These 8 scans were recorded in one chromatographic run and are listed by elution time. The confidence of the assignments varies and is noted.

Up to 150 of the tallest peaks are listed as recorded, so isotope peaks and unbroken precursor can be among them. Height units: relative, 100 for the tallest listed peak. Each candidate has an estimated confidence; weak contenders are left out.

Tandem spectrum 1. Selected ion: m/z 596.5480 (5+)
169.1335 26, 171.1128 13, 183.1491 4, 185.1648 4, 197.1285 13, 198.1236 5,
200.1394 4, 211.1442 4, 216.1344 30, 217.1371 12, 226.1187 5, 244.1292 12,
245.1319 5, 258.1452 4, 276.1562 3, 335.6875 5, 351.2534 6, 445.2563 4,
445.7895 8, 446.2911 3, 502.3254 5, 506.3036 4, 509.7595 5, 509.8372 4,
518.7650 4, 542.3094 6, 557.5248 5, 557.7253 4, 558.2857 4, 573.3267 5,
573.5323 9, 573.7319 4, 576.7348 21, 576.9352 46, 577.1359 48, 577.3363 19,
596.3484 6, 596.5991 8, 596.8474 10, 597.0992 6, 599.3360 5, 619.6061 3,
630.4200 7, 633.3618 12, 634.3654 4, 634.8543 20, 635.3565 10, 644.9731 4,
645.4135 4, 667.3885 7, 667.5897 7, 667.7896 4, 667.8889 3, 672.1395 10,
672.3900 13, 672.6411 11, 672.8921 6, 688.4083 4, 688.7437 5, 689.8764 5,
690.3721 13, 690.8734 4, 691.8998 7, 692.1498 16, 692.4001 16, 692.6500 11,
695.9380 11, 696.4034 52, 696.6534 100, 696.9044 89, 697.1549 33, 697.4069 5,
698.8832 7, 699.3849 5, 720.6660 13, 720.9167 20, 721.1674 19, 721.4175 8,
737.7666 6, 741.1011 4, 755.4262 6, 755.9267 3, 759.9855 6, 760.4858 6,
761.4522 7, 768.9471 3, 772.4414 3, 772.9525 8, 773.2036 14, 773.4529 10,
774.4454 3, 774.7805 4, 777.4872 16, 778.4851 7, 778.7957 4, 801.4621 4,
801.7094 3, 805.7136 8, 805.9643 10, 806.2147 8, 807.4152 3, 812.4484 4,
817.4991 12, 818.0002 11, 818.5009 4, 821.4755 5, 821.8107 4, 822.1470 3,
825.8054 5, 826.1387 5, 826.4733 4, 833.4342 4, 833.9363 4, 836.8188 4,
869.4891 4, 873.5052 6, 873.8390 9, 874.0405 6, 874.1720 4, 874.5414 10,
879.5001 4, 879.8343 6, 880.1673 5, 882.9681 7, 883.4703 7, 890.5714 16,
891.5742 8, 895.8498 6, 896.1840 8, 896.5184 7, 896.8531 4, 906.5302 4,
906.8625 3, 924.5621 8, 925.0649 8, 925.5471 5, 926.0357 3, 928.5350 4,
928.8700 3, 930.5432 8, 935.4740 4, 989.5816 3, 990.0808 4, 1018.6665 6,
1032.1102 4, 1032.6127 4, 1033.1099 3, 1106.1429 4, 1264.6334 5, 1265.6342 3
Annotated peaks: a2 169.13; b2 197.13; y2-18 258.15; y2 276.16; y7^2 445.79; y7^2 iso1 446.29; y4 502.33; y8^2 509.84; y25^5 576.73; y25^5 iso1 576.94; y25^5 iso2 577.14; y25^5 iso3 577.34; y5 630.42; y11^2 645.41; y18^3 688.41; y18^3 iso1 688.74; y12^2 695.94; y13^2 759.99; y13^2 iso1 760.49; y6 777.49; y6 iso1 778.49; y14^2 817.50; y14^2 iso1 818.00; y14^2 iso2 818.50; y21^3 825.81; y21^3 iso1 826.14; y21^3 iso2 826.47; y15^2 874.04; y15^2 iso1 874.54; y7 890.57; y7 iso1 891.57; y23^3 895.85; y23^3 iso1 896.18; y23^3 iso2 896.52; y23^3 iso3 896.85; y16^2 924.56; y16^2 iso1 925.06; y8 1018.67; y18^2 1032.11; y18^2 iso1 1032.61; y18^2 iso2 1033.11
Best candidate: VPPPIHQFSQTLDKTTAVKLFKLLEK (very strong)
Monoisotopic mass: 2977.7005 Da
Intensity explained: 29%
Protein match: Large ribosomal subunit protein eL8 (RpL7A, P46223)

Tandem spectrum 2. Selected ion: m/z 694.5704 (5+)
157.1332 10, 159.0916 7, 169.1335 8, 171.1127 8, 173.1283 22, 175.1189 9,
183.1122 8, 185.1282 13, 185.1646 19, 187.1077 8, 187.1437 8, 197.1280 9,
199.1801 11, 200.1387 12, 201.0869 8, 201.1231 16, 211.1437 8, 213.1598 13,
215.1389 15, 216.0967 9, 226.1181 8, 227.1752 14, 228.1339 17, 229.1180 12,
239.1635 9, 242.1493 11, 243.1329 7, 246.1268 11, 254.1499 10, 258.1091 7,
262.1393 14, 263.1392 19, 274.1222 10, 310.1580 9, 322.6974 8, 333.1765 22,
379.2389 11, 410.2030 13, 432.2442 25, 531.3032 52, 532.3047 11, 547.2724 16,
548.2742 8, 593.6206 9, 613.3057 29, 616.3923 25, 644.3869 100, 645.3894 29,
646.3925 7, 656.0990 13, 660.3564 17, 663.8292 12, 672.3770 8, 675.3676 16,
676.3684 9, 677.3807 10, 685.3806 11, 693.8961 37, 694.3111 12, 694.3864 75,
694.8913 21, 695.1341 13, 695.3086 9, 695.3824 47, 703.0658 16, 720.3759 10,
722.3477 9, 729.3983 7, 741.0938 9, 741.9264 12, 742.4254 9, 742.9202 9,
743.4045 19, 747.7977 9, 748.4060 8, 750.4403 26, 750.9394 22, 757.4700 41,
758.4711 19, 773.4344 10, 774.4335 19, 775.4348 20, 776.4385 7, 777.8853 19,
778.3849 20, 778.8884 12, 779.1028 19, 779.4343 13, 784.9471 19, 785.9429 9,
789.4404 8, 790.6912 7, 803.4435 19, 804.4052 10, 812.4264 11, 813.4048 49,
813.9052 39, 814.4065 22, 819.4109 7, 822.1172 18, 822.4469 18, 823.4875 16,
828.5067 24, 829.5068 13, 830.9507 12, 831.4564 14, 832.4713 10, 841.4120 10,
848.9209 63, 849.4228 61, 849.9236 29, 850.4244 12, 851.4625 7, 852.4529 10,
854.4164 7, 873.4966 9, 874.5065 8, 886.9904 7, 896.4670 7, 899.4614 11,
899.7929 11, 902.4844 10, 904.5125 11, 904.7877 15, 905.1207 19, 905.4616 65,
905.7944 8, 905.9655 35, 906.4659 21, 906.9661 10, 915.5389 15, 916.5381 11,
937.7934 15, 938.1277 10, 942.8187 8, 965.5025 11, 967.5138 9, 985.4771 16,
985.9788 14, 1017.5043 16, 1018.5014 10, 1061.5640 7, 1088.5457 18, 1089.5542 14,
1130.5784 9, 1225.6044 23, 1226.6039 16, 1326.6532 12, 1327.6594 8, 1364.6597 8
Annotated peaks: internal IA-28 157.13; internal VA 171.11; internal IA 185.13; internal LT-28 187.14; internal LT-18 197.13; internal LI-28 199.18; internal NL-28 200.14; internal DL-28 201.12; internal LT 215.14; internal TN 216.10; internal LI 227.18; internal NL 228.13; internal DL 229.12; internal EI 243.13; internal LC[Carbamidomethyl]-28 246.13; internal AAD 258.11; y2 262.14; internal LC[Carbamidomethyl] 274.12; b5^2 322.70; y3 333.18; b6^2 379.24; y4 432.24; b4 531.30; b4 iso1 532.30; y5 547.27; y5 iso1 548.27; y11^2 613.31; a5 616.39; b5 644.39; b5 iso1 645.39; b5 iso2 646.39; y6 660.36; y12^2 663.83; b12-17^2 685.38; y13^2 720.38; b13-17^2 741.93; b13-17^2 iso1 742.43; b13-17^2 iso2 742.92; b13^2 750.44; b13^2 iso1 750.94; b6 757.47; b6 iso1 758.47; y7 773.43; y14^2 777.89; y14^2 iso1 778.38; y14^2 iso2 778.89; y15-18^2 804.41; y15^2 813.40; y15^2 iso1 813.91; y15^2 iso2 814.41; b7 828.51; b7 iso1 829.51; y16^2 848.92; y16^2 iso1 849.42; y16^2 iso2 849.92; y16^2 iso3 850.42; b15^2 886.99; y17-18^2 896.47; y8 902.48; y25^3 904.79; y25^3 iso1 905.12; y17^2 905.46; y17^2 iso1 905.97; y17^2 iso2 906.47; y17^2 iso3 906.97; b8 915.54; b8 iso1 916.54; y18^2 985.48; y18^2 iso1 985.98; y9 1017.50; y9 iso1 1018.50; y10 1088.55; y10 iso1 1089.55; y11 1225.60; y11 iso1 1226.60; y12 1326.65; y12 iso1 1327.66
Best candidate: RLFNLIASKQTNLC[Carbamidomethyl]LAADLTHADEILDVADK (very strong)
Monoisotopic mass: 3467.8083 Da
Intensity explained: 61%
Protein match: Uridine 5'-monophosphate synthase (r-l, Q01637)

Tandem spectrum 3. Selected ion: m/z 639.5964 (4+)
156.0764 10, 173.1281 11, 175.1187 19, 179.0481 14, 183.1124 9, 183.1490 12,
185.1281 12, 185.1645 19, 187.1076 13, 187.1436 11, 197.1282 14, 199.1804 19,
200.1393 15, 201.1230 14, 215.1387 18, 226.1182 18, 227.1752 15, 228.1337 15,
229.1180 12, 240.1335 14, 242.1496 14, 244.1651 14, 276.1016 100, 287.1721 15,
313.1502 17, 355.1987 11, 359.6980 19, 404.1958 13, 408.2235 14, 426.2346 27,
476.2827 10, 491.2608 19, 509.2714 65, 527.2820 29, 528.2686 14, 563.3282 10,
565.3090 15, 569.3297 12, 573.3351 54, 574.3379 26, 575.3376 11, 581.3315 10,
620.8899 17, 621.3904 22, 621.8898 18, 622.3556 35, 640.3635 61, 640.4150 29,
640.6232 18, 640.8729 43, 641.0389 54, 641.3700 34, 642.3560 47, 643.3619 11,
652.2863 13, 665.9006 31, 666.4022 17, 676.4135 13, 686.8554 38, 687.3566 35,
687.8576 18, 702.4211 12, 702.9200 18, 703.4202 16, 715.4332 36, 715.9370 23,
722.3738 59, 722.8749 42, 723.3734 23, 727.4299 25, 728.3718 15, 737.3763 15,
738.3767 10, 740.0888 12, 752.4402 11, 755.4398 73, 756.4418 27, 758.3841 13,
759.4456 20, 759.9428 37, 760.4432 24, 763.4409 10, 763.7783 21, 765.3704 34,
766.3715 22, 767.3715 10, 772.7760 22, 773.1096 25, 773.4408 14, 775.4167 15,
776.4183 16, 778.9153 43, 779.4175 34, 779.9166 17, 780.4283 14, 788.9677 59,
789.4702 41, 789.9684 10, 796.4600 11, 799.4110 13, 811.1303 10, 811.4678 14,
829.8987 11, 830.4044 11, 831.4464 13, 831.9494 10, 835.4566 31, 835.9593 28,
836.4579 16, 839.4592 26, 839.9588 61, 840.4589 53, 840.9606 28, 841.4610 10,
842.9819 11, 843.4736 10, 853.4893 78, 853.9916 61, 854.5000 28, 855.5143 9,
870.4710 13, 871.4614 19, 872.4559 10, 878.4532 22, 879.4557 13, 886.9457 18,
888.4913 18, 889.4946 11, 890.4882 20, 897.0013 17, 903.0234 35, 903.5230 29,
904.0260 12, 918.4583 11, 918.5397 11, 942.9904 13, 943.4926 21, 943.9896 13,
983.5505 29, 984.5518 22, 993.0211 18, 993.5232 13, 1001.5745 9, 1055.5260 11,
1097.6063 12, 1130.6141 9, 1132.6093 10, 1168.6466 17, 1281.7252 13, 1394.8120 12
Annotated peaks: y1 175.12; y5^2 287.17; y4 476.28; y5 573.34; y5 iso1 574.34; y5 iso2 575.34; y11^2 620.89; y11^2 iso1 621.39; y11^2 iso2 621.89; b5 652.29; y12^2 702.42; y12^2 iso1 702.92; y12^2 iso2 703.42; a6 737.38; a6 iso1 738.38; y13^2 759.45; b6 765.37; b6 iso1 766.37; b6 iso2 767.37; y14^2 839.46; b7 878.45; b7 iso1 879.46
Best candidate: STRFC[Carbamidomethyl]LIC[Carbamidomethyl]NYVSRIIVPITSR (strong)
Monoisotopic mass: 2554.3512 Da
Intensity explained: 13%
Protein match: Replication factor C subunit 2 (Rfc37, Q9VX15)

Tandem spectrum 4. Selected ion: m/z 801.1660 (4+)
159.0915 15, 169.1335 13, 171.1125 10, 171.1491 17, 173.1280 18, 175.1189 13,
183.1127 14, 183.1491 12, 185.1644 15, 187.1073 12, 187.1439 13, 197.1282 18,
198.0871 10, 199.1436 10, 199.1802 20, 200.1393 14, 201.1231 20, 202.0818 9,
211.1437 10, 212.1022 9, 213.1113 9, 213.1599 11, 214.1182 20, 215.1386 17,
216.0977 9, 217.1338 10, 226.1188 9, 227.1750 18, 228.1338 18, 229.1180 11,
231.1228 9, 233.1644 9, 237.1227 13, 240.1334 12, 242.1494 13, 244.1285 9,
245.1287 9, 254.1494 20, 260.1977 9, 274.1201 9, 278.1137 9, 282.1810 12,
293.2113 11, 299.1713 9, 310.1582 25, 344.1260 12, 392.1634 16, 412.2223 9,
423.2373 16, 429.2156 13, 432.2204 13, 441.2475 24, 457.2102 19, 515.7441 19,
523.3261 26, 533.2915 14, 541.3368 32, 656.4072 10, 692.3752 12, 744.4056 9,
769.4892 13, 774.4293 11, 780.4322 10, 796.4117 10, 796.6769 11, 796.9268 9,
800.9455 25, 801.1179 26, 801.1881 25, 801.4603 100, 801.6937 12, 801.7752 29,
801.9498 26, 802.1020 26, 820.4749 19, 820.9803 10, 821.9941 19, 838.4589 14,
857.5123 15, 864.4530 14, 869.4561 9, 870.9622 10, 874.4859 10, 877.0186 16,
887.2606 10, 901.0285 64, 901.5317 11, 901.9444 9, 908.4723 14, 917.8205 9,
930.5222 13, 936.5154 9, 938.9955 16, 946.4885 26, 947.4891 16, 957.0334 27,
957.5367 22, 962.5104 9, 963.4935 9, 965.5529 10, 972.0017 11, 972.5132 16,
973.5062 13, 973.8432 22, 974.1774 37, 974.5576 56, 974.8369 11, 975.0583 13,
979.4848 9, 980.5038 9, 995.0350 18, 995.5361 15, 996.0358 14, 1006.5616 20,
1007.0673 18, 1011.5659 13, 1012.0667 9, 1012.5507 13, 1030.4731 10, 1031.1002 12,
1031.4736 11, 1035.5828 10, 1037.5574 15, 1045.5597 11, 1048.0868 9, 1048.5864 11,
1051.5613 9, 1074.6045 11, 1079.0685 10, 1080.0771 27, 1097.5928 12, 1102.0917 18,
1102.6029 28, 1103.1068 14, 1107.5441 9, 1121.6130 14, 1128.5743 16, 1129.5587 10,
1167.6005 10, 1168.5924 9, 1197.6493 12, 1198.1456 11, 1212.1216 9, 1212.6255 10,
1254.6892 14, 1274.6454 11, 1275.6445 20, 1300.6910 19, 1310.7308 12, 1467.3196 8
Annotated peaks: y1 175.12; b2 202.08; y4 432.22; b10^2 515.74; y6 692.38; parent-18^4 796.68; parent-17^4 796.93; y8 864.45; y17-17^2 972.00; y9 979.48; y17^2 980.50; b10 1030.47; b10 iso1 1031.47; y10 1107.54; b11 1129.56
Best candidate: NSTAKQEAEAVLQQLNQKLQDATFLAGER (weak)

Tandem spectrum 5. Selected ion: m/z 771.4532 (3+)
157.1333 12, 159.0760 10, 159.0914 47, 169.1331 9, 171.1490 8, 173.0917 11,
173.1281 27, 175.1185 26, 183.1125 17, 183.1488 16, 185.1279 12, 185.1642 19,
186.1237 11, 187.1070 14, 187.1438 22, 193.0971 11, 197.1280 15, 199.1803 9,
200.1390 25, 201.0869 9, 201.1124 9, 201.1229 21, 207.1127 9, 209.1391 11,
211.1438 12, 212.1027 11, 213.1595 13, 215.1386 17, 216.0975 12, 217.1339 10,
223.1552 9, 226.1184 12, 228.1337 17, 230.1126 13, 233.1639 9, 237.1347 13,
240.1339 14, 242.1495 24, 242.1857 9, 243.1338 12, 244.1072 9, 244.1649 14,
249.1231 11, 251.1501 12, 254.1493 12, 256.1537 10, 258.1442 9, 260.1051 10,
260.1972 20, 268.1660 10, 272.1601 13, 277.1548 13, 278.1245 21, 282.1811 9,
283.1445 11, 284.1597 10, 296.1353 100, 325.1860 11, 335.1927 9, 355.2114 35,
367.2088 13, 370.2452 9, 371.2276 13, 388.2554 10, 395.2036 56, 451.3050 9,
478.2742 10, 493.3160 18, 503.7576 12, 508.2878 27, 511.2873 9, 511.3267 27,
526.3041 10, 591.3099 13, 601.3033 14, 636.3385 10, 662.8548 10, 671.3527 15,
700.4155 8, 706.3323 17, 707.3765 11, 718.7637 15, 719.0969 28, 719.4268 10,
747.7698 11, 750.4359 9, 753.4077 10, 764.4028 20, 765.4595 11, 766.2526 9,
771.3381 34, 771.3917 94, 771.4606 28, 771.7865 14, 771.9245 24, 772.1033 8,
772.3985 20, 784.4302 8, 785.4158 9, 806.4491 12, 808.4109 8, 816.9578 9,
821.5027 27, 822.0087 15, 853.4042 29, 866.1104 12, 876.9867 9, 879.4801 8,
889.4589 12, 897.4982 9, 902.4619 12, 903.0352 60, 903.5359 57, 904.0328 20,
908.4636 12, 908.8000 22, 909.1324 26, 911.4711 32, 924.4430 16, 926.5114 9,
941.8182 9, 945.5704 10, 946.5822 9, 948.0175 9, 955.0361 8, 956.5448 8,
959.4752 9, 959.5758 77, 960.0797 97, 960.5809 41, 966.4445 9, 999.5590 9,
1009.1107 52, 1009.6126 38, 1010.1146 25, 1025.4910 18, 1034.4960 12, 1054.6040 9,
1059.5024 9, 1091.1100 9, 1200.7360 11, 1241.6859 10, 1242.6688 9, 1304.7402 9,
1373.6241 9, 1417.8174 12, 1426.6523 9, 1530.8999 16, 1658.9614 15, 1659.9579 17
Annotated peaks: b2 159.08; y2-18 242.19; y2 260.20; b3-18 278.12; b3 296.14; a4 367.21; y3-18 370.25; y3-17 371.23; y3 388.26; b4 395.20; b5 508.29; b6 671.35; y18^3 718.76; y18^3 iso1 719.10; y18^3 iso2 719.43; y19^3 747.77; parent-18^3 765.46; b7 784.43; b14^2 806.45; y14^2 821.50; y14^2 iso1 822.01; b16-18^2 897.50; y15^2 903.04; y15^2 iso1 903.54; y15^2 iso2 904.03; y8 945.57; y8 iso1 946.58; y16^2 959.58; y16^2 iso1 960.08; y16^2 iso2 960.58; y17^2 1009.11; y17^2 iso1 1009.61; y17^2 iso2 1010.11; y10 1200.74
Best candidate: ASHVLYITNLVRPFTVLQLK (very strong)
Monoisotopic mass: 2311.3416 Da
Intensity explained: 36%
Protein match: Acinus, isoform A (Acn, Q9VJ12)
Probably mixed in: GPLINASAVLGYQGWLAGYQTAFDTQQSK/4 at m/z 771.89, with b3 268.17; y5 591.31; y6 706.33; y7 853.40; y8 924.44; y9 1025.49; y12 1373.62

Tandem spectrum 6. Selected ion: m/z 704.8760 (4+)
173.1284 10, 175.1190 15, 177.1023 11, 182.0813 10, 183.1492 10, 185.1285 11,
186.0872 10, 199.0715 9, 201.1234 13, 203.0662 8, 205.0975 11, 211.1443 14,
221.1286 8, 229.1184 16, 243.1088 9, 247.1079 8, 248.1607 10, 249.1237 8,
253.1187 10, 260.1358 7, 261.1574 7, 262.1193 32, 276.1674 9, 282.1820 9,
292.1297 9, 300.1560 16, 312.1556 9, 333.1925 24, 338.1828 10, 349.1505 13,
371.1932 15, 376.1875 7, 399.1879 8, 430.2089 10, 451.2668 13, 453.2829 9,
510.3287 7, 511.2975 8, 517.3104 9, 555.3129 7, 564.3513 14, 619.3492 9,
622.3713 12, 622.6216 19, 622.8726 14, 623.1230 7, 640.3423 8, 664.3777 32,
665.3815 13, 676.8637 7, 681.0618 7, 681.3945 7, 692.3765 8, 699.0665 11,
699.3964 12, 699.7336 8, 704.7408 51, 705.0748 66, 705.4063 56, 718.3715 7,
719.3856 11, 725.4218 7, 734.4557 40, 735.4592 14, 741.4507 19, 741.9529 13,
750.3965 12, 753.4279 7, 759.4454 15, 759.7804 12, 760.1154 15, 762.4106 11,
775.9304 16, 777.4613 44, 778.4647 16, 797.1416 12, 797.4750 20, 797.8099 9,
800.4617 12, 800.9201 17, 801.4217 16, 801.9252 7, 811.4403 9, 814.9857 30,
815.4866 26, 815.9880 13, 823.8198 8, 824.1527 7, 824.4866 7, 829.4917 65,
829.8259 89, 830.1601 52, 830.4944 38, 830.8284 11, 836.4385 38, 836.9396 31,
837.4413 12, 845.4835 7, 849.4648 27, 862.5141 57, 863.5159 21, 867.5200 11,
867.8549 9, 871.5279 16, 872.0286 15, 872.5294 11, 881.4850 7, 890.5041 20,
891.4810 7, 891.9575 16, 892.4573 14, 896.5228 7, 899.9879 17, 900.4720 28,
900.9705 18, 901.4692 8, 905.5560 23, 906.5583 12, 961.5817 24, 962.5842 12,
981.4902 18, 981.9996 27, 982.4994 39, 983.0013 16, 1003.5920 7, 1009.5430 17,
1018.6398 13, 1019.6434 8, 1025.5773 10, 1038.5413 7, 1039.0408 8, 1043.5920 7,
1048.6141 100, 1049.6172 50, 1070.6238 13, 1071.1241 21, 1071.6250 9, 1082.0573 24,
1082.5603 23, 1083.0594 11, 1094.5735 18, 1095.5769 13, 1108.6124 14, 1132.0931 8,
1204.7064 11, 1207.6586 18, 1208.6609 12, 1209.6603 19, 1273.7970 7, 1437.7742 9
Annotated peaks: y1 175.12; y5^3 221.13; y2 276.17; b4 371.19; b6 555.31; y10^2 619.35; y11^2 676.86; y12^2 750.40; y6 762.41; y13^2 800.92; y13^2 iso1 801.42; y13^2 iso2 801.93; y14^2 836.44; y14^2 iso1 836.94; y14^2 iso2 837.44; y7 890.50; y15-17^2 891.96; y15-17^2 iso1 892.46; y15^2 900.47; y15^2 iso1 900.97; y15^2 iso2 901.47; y16^2 982.00; y16^2 iso1 982.50; y16^2 iso2 983.00; y8 1003.59; y17^2 1038.54; y17^2 iso1 1039.04; y18^2 1082.06; y18^2 iso1 1082.56; y18^2 iso2 1083.06
Best candidate: AALDLAVSLYQATFDYAIKTKQETR (very strong)
Monoisotopic mass: 2815.4756 Da
Intensity explained: 19%
Protein match: Ran GTPase-activating protein (RanGAP, Q9VIW3)
Probably mixed in: GFGVSVQGIIIYR/2 at m/z 704.90, with b2 205.10; b3 262.12; y2 338.18; y3 451.27; y4 564.35; y6 734.46; y7 862.51; y8 961.58; y9 1048.61; b11 1071.63; y11 1204.71

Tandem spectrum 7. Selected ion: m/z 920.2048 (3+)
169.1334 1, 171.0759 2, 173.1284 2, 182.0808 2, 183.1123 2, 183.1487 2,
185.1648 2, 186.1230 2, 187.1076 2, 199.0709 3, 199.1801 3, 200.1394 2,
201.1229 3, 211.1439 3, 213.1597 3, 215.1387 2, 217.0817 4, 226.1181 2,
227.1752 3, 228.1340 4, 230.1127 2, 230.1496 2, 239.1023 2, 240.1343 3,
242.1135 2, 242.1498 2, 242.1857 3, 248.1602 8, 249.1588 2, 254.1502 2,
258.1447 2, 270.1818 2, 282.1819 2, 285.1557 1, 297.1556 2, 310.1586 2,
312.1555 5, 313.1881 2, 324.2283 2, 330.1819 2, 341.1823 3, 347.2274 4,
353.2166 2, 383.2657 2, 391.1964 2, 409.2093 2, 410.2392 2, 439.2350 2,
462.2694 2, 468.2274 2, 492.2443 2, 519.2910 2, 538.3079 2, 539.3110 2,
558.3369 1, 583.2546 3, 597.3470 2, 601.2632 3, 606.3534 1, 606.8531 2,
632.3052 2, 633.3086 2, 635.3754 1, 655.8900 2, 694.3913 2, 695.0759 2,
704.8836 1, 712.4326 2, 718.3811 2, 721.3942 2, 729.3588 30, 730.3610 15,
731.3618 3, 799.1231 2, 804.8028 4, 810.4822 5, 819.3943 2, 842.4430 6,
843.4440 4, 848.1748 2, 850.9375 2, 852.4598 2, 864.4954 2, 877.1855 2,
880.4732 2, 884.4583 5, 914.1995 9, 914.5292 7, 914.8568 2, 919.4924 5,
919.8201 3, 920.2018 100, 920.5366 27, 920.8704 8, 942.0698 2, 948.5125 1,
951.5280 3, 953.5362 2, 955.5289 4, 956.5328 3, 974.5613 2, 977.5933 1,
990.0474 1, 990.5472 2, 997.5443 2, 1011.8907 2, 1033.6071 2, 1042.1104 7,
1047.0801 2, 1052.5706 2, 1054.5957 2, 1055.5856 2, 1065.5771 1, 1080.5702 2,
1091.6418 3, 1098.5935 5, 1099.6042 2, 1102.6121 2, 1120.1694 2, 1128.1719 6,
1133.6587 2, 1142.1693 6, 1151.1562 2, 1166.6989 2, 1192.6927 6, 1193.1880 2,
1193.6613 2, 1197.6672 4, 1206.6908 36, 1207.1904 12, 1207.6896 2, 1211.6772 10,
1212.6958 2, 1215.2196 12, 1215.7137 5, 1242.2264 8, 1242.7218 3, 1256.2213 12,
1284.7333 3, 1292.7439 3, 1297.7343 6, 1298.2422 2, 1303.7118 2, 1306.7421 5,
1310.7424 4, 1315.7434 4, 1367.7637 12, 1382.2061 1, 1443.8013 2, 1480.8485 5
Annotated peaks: b2-18 199.07; b2 217.08; y2-18 230.15; y2 248.16; internal LNG 285.16; b3-18 312.16; internal LPL 324.23; y3 347.23; b4-18 409.21; b6-18 635.38; y7 718.38; y21^3 810.48; y22^3 848.17; y23^3 877.19; parent-18^3 914.20; parent-18^3 iso1 914.53; parent-18^3 iso2 914.86; parent^3 920.20; parent^3 iso1 920.54; parent^3 iso2 920.87; b20-17^2 1133.66; b20^2 1142.17; y20^2 1166.70; y11 1193.66; b21-18^2 1197.67; b21^2 1206.69; b21^2 iso1 1207.19; b21^2 iso2 1207.69; y21^2 1215.22; y21^2 iso1 1215.71; b22^2 1256.22; b23-18^2 1297.73; b23-18^2 iso1 1298.24; y12 1306.74
Best candidate: ESLPLLIFLRNRLKYALNGAEVTK (strong)
Monoisotopic mass: 2757.5905 Da
Intensity explained: 47%
Protein match: Small ribosomal subunit protein eS4 (RpS4, P41042)
Probably mixed in: YLGKVSGFVTAGSSVFTVILPPC[Carbamidomethyl]LDK/3 at m/z 919.16, with b4 462.27; y5 632.31; y6 729.36; y7 842.44; b8 852.46; b9 951.53; y8 955.53; b10 1052.57; y9 1054.60

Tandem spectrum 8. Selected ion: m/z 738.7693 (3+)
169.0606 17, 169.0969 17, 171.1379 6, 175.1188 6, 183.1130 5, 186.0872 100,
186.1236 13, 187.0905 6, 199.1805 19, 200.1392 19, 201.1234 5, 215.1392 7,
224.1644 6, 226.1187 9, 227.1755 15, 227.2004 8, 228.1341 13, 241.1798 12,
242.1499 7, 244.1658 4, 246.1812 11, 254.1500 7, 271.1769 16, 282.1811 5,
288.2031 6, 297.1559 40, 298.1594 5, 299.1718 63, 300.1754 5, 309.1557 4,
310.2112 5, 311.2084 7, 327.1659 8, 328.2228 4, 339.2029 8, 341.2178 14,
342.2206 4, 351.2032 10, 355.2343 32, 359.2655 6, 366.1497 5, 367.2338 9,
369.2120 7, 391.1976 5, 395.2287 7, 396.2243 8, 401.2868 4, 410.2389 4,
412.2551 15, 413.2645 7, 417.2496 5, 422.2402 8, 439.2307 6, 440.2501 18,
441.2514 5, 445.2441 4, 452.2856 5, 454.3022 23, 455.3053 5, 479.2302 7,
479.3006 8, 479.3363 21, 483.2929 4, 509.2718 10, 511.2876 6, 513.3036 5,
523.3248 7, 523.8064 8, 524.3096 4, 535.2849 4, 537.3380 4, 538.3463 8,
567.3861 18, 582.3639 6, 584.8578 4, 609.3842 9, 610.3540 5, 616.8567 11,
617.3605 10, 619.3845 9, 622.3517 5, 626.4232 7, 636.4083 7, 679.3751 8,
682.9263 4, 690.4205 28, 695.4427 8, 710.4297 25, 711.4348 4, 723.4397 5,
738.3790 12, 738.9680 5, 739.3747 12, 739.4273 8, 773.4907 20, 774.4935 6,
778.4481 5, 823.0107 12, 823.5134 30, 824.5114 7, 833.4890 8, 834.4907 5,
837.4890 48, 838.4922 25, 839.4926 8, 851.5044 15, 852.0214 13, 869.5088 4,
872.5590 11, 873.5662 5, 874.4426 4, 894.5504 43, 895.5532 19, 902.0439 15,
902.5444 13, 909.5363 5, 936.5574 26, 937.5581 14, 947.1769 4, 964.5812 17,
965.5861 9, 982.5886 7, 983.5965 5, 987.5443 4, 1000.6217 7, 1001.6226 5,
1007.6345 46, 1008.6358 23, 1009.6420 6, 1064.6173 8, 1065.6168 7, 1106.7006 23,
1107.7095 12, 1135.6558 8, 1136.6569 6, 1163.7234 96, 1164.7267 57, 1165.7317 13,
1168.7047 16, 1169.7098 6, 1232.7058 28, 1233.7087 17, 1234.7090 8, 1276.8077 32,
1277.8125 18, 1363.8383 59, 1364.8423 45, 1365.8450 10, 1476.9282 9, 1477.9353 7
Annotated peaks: a2 199.18; b2 227.18; y2 246.18; internal LPA 282.18; internal PAQ 297.16; internal PAQ iso1 298.16; internal AQV 299.17; internal AQV iso1 300.18; internal LQV 341.22; internal LQV iso1 342.22; b3 355.23; y3 359.27; internal FAM[Oxidation] 366.15; internal SLPA 369.21; internal PAQV 396.22; internal LPAQ 410.24; internal AM[Oxidation]LI 445.24; b4 454.30; b4 iso1 455.31; internal FAM[Oxidation]L 479.23; b5 567.39; y11-64^2 584.86; y11^2 616.86; y11^2 iso1 617.36; y5 619.38; y6-64 626.42; y6 690.42; b6 695.44; y7-64 773.49; y7-64 iso1 774.49; y7 837.49; y7 iso1 838.49; y7 iso2 839.49; b8-18 851.50; b8 869.51; y8-64 872.56; y8-64 iso1 873.57; y8 936.56; y8 iso1 937.56; b9-18 964.58; b9-18 iso1 965.59; b9 982.59; b9 iso1 983.60; y9-64 1000.62; y9-64 iso1 1001.62; y9 1064.62; y9 iso1 1065.62; y10 1135.66; y10 iso1 1136.66; y11-64 1168.70; y11-64 iso1 1169.71; y11 1232.71; y11 iso1 1233.71; y11 iso2 1234.71
Best candidate: LLQVLQSSLPAQVFAM[Oxidation]LIVK (very strong)
Monoisotopic mass: 2213.2857 Da
Intensity explained: 36%
Protein match: LD34461p (Tom20, Q95RF6)

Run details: The sample derives from Drosophila melanogaster. The sample: material: ovary; genotype: transgenic Zucchini-TurboID; treatment: bait: Zucchini-TurboID; extract: streptavidin-enriched biotinylated peptides. Protease for the digest: trypsin. Fragmentation: HCD; instrument: Orbitrap Eclipse.